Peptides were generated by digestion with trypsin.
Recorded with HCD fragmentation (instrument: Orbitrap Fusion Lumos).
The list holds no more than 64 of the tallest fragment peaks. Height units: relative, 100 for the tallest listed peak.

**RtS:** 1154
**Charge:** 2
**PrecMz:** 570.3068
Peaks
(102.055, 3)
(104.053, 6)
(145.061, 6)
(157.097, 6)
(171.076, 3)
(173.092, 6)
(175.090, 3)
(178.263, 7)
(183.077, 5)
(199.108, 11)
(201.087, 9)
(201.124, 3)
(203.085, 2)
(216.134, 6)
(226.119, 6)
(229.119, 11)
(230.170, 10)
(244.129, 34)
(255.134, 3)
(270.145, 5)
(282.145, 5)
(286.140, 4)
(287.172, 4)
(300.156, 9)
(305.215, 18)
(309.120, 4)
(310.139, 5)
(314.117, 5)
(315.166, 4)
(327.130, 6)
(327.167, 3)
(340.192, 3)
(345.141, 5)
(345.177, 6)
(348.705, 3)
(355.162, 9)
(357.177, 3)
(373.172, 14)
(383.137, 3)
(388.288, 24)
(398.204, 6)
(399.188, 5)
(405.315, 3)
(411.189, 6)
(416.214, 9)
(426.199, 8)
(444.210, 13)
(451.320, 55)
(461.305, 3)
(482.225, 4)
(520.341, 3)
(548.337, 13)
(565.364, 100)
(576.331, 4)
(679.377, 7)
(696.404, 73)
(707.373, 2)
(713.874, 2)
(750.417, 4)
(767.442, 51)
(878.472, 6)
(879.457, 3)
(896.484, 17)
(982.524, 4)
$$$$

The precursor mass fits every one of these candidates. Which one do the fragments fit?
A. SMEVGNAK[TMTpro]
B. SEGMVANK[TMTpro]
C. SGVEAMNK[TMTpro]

Option C: SGVEAMNK[TMTpro]. Matched b and y ions per candidate: 1 for A, 2 for B and 9 for C.

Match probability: 99%
Fragment annotation:
* 565.364 = y2
* 696.404 = y3
* 451.320 = y1
* 767.442 = y4
* 244.129 = b3
* 305.215 = intact tag
* 896.484 = y5
* 373.172 = b4
* 444.210 = b5
* 548.337 = y2-NH3
* 229.119 = int(VE)
* 300.156 = int(VEA)
* 355.162 = b4-H2O
* 201.087 = int(EA)
* 416.214 = a5
* 426.199 = b5-H2O
* 679.377 = y3-NH3
* 345.177 = a4
* 878.472 = y5-H2O
* 173.092 = int(EA-CO)
* 216.134 = a3
* 226.119 = b3-H2O
* 145.061 = b2
* 104.053 = imm(M)
* 157.097 = int(GV)
* 183.077 = int(EA-H2O)
* 282.145 = int(VEA-H2O)
* 286.140 = int(GVE)
* 750.417 = y4-NH3
* 201.124 = int(VE-CO)
* 175.090 = int(AM-CO)
* 357.177 = int(GVEA)
* 879.457 = y5-NH3
* 102.055 = imm(E)
* 203.085 = int(AM)